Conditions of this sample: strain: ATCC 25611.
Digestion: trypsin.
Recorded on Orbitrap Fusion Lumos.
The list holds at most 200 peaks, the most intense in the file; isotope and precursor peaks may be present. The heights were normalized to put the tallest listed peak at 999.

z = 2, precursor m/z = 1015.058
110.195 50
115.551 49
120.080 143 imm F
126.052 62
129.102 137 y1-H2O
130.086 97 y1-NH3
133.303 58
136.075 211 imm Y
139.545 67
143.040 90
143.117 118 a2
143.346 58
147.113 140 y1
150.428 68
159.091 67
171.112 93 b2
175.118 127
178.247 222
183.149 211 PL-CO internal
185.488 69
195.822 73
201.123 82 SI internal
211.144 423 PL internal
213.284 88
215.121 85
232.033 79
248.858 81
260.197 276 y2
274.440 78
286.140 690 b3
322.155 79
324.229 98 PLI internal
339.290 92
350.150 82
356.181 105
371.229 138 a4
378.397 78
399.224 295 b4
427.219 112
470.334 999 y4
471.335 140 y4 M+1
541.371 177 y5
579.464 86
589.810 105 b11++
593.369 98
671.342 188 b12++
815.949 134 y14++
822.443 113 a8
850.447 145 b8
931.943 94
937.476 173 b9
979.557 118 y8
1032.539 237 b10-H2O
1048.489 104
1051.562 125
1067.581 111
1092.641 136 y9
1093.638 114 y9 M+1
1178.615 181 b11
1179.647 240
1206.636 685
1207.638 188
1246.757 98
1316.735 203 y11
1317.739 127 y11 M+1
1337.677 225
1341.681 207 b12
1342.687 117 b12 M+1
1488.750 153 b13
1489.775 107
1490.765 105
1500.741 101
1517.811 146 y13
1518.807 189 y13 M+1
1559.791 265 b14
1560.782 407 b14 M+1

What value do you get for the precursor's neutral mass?
Neutral mass: 2028.101 Da; formula: (m/z − 1.00728) × 2.

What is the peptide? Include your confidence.
AVDILNSHSIQYFAPLIK 99%
Likely co-fragmented peptide: TGSVWYMPGGESSVGLLYK, charge 2, m/z 1016.00; its peaks: 593.369 y5, 1206.636 y12, 1337.677 y13, 1500.741 y14